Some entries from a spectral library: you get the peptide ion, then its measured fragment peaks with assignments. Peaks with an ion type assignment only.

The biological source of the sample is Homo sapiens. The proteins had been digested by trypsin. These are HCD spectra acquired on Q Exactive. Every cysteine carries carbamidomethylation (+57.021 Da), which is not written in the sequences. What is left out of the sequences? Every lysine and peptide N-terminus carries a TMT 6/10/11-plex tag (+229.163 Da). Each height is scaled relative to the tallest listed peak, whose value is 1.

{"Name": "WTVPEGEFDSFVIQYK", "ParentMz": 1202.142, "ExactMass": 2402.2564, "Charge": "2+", "peakList": [[120.081, 0.14, "Imm-F"], [136.076, 0.10, "Imm-Y"], [159.092, 0.04, "Imm-W"], [199.108, 0.04, "internal PE-28"], [227.103, 0.06, "internal PE"], [230.171, 1.00, "intact tag"], [284.125, 0.05, "internal PEG"], [376.277, 0.46, "y1"], [388.255, 0.16, "a1"], [413.168, 0.08, "internal PEGE"], [416.251, 0.37, "b1"], [489.304, 0.09, "a2"], [499.288, 0.13, "b2-18"], [517.299, 0.81, "b2"], [539.341, 0.29, "y2"], [588.373, 0.21, "a3"], [598.357, 0.17, "b3-18"], [616.368, 0.52, "b3"], [650.376, 0.07, "y3-17"], [667.400, 0.33, "y3"], [675.263, 0.11, "internal PEGEFD"], [780.484, 0.24, "y4"], [842.463, 0.09, "b5"], [879.552, 0.11, "y5"], [1028.527, 0.07, "b7"], [1113.658, 0.16, "y7"], [1228.692, 0.04, "y8"], [1290.621, 0.07, "b9"], [1375.755, 0.04, "y9"], [1377.657, 0.05, "b10"], [1524.733, 0.04, "b11"], [1561.804, 0.04, "y11"], [1623.803, 0.04, "b12"], [1787.908, 0.18, "y13"]]}
Probability correct: 99%

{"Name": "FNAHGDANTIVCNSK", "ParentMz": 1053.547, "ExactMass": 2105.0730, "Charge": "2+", "peakList": [[110.072, 0.09, "Imm-H"], [230.171, 1.00, "intact tag"], [310.113, 0.04, "internal HGD"], [349.244, 0.14, "a1"], [376.277, 0.23, "y1"], [377.239, 0.26, "b1"], [463.308, 0.31, "y2"], [491.283, 0.57, "b2"], [528.759, 0.04, "b8^2+"], [534.325, 0.36, "a3"], [562.320, 0.56, "b3"], [570.275, 0.10, "b9-18^2+"], [577.352, 0.22, "y3"], [579.282, 0.04, "b9^2+"], [671.384, 0.29, "a4"], [699.379, 0.39, "b4"], [720.358, 0.05, "y4-17"], [737.383, 0.56, "y4"], [756.399, 0.13, "b5"], [772.890, 0.05, "y12^2+"], [836.451, 0.43, "y5"], [854.395, 0.04, "b6-17"], [871.428, 0.56, "b6"], [942.466, 0.11, "b7"], [949.535, 0.15, "y6"], [1044.543, 0.10, "p-18^2+"], [1045.034, 0.26, "p-17^2+"], [1050.584, 0.13, "y7"], [1056.508, 0.18, "b8"], [1129.563, 0.06, "a9"], [1139.542, 0.10, "b9-18"], [1157.558, 0.13, "b9"], [1164.627, 0.12, "y8"], [1218.631, 0.05, "y9-17"], [1235.664, 0.27, "y9"], [1242.643, 0.07, "a10"], [1270.642, 0.12, "b10"], [1350.688, 0.08, "y10"], [1369.713, 0.10, "b11"], [1390.696, 0.05, "y11-17"], [1407.712, 0.28, "y11"], [1544.771, 0.15, "y12"], [1615.803, 0.05, "y13"]]}
Probability correct: 99%